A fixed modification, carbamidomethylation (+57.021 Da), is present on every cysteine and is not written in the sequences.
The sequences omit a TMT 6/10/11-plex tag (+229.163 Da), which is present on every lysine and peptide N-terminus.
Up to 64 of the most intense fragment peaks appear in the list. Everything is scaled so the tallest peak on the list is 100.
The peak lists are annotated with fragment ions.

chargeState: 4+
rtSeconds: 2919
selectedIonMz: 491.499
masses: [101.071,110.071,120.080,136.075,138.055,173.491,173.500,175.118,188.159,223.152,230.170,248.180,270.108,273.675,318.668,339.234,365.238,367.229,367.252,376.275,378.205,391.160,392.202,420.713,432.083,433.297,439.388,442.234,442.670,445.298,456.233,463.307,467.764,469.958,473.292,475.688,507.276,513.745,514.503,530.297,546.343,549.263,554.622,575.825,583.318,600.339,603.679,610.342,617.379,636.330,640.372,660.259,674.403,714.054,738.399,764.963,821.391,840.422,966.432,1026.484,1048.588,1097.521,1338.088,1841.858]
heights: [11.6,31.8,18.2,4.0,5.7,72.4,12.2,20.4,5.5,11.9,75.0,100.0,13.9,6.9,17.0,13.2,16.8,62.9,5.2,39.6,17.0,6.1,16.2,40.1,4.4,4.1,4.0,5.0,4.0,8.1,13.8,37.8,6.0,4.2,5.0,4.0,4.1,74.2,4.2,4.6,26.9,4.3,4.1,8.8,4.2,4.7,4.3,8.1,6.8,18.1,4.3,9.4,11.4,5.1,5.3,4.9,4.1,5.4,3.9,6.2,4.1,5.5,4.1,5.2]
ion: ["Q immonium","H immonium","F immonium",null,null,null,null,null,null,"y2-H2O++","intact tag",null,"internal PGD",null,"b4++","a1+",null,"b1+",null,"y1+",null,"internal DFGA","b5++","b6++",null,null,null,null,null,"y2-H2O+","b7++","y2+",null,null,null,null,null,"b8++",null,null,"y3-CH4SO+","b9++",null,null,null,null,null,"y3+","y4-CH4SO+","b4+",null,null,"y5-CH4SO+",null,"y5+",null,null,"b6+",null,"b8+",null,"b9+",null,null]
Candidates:
  HPGDFGADAQGAM[Oxidation]SK [0.99]
PTMs: oxidation on M13 | Chemical formula: C78[13C]8H133N21[15N]2O27S | Monoisotopic mass: 1961.9671 Da | Intensity explained: 60% | Cleavages seen: 11 of 14 | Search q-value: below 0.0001 | Precursor neutral mass: 1961.967 Da | Order not shown by the fragments: P2-D4, G11-A12

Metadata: Taxon: Sus scrofa domesticus. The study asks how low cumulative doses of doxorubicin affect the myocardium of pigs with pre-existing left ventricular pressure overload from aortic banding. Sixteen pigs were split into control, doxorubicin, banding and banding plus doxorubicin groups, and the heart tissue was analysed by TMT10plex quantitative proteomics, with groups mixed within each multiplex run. Experimental condition: strain: Large White; material: myocardial tissue. The proteins were cleaved with trypsin. Instrument: Orbitrap Fusion, HCD.